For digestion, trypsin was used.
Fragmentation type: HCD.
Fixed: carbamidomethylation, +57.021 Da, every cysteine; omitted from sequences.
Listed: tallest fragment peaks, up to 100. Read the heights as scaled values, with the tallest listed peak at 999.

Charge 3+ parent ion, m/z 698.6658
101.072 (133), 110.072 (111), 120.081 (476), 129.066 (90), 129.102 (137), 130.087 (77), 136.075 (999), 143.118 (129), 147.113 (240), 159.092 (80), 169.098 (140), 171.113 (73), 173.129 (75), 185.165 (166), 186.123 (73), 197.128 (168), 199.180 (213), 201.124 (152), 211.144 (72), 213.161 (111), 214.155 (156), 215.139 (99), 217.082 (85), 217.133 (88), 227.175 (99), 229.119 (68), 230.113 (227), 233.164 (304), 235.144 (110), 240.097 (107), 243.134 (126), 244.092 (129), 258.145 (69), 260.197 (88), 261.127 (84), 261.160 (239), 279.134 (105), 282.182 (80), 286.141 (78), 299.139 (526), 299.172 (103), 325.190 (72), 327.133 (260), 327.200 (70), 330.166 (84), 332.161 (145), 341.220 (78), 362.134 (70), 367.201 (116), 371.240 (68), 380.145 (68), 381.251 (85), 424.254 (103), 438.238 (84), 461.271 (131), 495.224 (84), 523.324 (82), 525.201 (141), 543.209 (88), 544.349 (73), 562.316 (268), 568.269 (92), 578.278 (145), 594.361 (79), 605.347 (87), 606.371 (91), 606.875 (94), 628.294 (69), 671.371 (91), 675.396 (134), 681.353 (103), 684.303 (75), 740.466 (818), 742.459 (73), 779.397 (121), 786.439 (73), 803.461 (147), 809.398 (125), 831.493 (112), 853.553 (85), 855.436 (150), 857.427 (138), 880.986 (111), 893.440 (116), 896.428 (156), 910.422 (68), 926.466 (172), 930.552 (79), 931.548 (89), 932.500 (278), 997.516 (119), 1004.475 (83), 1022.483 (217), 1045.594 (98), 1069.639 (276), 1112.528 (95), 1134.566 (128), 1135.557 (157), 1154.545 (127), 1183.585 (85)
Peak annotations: 932.500: y8, 562.316: y5, 147.113: y1, 230.113: b2, 803.461: y7, 129.102: y1-H2O, 675.396: y6, 101.072: imm(Q), 461.271: y4, 1045.594: y9, 260.197: y2, 130.087: y1-NH3, 786.439: y7-NH3
Rank 1: TQATSDDSDQLEQITSNLK
Conf.: 0.90
Modifications: none
Precursor error: -0.2 ppm